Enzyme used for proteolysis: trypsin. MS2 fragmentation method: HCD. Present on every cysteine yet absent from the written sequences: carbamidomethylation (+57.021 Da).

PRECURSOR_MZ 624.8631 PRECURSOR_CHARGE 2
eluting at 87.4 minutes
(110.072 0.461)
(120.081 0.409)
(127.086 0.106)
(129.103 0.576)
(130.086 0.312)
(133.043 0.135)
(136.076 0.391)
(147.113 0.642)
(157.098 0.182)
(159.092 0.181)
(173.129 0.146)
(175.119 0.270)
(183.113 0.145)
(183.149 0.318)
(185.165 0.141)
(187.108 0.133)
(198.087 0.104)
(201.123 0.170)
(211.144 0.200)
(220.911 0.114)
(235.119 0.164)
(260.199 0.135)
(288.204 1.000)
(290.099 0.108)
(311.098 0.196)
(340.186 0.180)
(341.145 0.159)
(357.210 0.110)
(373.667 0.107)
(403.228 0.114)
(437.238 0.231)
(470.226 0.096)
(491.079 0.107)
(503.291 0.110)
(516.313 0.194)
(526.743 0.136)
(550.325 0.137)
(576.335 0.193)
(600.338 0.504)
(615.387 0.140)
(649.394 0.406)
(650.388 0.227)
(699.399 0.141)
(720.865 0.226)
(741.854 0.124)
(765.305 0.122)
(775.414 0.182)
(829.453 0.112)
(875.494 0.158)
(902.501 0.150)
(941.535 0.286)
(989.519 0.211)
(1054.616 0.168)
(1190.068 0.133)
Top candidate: PPLEIVPENIK
How sure: high, 99%
Molecular formula: C58H97N13O17; Share of listed intensity explained: 39%; Specificity: one end was not made by the enzyme
Peak assignments: 147.113 (y1) | 129.103 (y1-H2O) | 600.338 (y5) | 649.394 (b6) | 130.086 (y1-NH3) | 941.535 (y8) | 437.238 (b4) | 989.519 (b9) | 576.335 (y10 2+) | 340.186 (PLE internal) | 1054.616 (y9) | 341.145 (PEN internal) | 875.494 (b8) | 699.399 (y6) | 550.325 (b5) | 260.199 (y2) | 357.210 (y3-NH3) | 503.291 (y4)